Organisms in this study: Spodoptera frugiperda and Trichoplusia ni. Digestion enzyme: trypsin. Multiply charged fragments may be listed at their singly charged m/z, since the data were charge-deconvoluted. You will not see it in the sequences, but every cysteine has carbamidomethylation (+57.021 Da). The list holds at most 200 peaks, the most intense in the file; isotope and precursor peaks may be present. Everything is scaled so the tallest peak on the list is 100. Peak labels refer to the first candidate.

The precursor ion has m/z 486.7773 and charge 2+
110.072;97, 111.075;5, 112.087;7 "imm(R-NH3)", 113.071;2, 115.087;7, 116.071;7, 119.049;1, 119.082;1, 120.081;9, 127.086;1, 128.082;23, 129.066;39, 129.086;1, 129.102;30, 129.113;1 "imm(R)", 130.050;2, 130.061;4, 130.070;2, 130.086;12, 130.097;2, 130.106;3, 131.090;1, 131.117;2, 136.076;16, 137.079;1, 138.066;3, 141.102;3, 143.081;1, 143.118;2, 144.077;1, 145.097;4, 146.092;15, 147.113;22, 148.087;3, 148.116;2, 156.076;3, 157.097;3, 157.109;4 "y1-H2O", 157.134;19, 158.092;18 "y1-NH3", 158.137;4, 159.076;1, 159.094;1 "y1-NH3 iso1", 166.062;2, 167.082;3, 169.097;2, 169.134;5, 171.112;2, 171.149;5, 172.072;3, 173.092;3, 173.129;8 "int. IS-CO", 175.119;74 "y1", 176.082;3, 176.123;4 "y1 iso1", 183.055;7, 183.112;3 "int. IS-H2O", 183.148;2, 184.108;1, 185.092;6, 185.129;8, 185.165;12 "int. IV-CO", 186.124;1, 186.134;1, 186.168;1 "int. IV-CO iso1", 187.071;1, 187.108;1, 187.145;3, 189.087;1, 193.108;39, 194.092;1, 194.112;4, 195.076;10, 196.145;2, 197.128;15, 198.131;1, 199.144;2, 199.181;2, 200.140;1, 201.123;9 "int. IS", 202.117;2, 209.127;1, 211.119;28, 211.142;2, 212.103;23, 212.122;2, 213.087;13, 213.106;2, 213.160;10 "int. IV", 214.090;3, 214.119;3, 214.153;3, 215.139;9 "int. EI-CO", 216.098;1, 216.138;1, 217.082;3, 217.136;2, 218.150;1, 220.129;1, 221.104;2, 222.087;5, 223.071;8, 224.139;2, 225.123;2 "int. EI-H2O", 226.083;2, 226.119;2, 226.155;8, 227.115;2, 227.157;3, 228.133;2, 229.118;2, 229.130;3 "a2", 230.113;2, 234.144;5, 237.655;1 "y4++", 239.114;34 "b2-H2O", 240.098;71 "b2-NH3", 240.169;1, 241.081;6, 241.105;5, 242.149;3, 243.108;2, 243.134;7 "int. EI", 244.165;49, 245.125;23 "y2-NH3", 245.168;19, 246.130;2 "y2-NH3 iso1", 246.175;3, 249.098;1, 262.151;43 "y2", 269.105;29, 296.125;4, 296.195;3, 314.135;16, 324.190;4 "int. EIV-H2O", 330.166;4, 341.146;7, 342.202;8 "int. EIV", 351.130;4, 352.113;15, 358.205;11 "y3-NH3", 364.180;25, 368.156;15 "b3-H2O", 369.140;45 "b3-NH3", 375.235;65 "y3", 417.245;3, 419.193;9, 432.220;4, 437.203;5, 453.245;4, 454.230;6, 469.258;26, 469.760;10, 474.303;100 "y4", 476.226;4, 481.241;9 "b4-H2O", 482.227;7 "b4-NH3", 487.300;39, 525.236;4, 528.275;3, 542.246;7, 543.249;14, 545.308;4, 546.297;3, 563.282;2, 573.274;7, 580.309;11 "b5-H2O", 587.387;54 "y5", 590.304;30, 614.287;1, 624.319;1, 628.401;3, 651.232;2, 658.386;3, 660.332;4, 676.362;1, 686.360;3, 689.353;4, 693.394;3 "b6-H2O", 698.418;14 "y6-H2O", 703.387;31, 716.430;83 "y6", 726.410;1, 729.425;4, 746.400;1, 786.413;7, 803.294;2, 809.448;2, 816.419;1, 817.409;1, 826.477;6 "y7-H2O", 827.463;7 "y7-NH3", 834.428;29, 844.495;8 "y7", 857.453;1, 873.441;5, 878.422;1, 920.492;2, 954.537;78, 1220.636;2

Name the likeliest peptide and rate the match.
QQEIVISR
Estimated confidence: almost certain, 99%
Alternative assignments: none close

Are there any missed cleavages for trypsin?
It has none.

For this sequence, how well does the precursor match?
The theoretical value, m/z 486.7773, yields a relative error of +0.1 ppm.

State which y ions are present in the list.
y1, y2, y3, y4, y5, y6 and y7.